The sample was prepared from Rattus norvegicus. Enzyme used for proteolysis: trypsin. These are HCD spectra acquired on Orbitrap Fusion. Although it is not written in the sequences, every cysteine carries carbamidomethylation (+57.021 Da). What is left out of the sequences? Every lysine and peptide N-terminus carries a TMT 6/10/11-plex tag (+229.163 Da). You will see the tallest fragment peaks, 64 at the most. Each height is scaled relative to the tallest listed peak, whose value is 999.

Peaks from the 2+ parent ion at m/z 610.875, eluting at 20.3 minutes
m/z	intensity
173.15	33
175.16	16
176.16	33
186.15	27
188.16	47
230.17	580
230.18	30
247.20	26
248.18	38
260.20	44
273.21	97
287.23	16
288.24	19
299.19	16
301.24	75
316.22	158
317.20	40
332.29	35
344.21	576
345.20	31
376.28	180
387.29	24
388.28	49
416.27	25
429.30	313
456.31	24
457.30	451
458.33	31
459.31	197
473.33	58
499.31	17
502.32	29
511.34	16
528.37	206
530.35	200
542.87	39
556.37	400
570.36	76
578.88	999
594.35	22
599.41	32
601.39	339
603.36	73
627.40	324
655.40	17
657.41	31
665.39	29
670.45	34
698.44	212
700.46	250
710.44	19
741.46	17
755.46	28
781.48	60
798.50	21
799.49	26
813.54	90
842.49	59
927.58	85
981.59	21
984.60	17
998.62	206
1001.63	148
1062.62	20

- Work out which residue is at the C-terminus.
  Lysine, symbol K.

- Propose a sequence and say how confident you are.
  - NIVAAM(+15.99)K, near certain

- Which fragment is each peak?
  230.17  cleaved tag
316.22  a_1
344.21  b_1
376.28  y_1
429.30  a_2
457.30  b_2
459.31  y_2-CH4SO
528.37  a_3
530.35  y_3-CH4SO
556.37  b_3
578.88  precursor-CH4SO^2
594.35  y_3
599.41  a_4
601.39  y_4-CH4SO
627.40  b_4
665.39  y_4
670.45  a_5
698.44  b_5
700.46  y_5-CH4SO
781.48  b_6-CH4SO
813.54  y_6-CH4SO

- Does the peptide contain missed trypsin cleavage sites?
  Zero.

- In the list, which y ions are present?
  y1, y3 and y4.

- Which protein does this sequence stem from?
  Flavin reductase (NADPH) (Blvrb, A0A8I5ZUN1), residues 93 to 99.

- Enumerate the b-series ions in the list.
  b1, b2, b3, b4 and b5.